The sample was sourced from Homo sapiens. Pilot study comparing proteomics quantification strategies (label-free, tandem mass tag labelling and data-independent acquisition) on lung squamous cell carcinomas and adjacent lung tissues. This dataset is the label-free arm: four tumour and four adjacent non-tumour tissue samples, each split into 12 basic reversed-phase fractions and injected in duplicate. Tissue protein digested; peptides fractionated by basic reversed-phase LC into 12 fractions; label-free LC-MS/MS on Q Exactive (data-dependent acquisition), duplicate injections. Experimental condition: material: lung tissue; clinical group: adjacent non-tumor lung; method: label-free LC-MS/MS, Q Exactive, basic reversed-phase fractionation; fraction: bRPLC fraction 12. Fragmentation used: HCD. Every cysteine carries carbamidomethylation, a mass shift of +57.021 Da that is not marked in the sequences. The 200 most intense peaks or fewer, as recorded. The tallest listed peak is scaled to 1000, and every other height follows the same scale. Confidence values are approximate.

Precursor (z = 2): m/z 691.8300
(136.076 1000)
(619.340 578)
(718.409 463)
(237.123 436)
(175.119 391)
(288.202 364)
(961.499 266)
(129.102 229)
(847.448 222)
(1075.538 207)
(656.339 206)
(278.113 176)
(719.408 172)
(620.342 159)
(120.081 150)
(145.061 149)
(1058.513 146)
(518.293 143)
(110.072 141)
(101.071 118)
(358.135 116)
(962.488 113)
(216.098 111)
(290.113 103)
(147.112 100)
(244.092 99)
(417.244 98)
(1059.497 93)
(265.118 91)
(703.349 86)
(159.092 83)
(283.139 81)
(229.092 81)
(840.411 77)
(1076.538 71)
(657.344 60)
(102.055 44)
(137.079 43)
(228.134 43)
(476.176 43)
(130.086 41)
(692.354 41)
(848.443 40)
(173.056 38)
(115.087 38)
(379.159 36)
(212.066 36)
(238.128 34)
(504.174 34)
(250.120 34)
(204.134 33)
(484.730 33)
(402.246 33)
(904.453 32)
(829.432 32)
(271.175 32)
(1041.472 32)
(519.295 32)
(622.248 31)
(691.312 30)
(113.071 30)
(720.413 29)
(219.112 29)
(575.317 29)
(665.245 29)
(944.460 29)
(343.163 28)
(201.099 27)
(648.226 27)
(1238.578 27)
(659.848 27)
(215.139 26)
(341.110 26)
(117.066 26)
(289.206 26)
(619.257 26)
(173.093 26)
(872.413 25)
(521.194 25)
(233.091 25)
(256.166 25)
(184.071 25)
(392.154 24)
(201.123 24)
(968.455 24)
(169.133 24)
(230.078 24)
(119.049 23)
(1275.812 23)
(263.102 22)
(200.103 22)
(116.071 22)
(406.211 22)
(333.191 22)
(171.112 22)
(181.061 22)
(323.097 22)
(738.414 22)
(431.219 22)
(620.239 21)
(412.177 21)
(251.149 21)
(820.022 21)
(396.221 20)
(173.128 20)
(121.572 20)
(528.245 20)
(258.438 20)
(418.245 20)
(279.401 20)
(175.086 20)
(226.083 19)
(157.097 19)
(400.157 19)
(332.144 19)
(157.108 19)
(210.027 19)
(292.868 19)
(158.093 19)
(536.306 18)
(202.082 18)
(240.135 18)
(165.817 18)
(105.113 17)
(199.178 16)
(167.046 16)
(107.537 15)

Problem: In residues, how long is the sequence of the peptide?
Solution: Peptide length = 11 residues.

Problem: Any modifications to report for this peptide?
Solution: Yes. On the peptide: carbamylation on the N-terminus.

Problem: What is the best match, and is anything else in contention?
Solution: [Carbamyl]-TYNNEVTTEIR - 99%

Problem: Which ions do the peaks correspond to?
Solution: imm(E) = 102.055, a1+ = 117.066, imm(Y) = 136.076, imm(Y) M+1 = 137.079, b1+ = 145.061, y1-H2O+ = 157.108, y1-NH3+ = 158.093, int(VT-CO) = 173.128, y1+ = 175.119, int(NN-CO) = 201.099, int(VT) = 201.123, int(NE-CO) = 216.098, int(NE-H2O) = 226.083, int(NN) = 229.092, int(NE) = 244.092, int(YN-CO) = 250.120, y2-NH3+ = 271.175, int(YN) = 278.113, y2+ = 288.202, y2+ M+1 = 289.206, b2-H2O+ = 290.113, int(TTE) = 332.144, int(NEV) = 343.163, int(NNE) = 358.135, int(YNN) = 392.154, y3+ = 417.244, y3+ M+1 = 418.245, y4+ = 518.293, y4+ M+1 = 519.295, y5+ = 619.340, y5+ M+1 = 620.342, b5-NH3+ = 648.226, b5+ = 665.245, y6+ = 718.409, y6+ M+1 = 719.408, y6+ M+2 = 720.413, y7+ = 847.448, y7+ M+1 = 848.443, y8-NH3+ = 944.460, y8+ = 961.499, y9-NH3+ = 1058.513, y9+ = 1075.538, y9+ M+1 = 1076.538

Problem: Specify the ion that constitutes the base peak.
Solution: m/z: 136.076 | Ion: imm(Y) | Description: the immonium ion of tyrosine

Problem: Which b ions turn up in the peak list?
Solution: b1 and b5.